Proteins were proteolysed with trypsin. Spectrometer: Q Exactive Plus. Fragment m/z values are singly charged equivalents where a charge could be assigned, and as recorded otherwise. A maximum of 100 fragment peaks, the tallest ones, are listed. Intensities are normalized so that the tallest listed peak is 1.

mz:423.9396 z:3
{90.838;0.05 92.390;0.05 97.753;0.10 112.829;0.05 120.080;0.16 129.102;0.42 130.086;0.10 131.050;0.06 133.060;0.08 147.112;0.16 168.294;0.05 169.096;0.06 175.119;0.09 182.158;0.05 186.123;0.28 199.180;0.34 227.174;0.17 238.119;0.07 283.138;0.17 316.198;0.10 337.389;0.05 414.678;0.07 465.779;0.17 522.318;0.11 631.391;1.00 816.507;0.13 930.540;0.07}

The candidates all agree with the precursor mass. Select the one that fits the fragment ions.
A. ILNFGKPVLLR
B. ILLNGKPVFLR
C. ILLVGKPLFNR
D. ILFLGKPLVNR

Candidate B.

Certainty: 99%
Annotated peaks: 631.391 y5+ | 199.180 a2+ | 186.123 int GK | 465.779 y8++ | 227.174 b2+ | 120.080 Imm-F | 816.507 y7+ | 522.318 y9++ | 316.198 y5++ | 175.119 y1+ | 930.540 y8+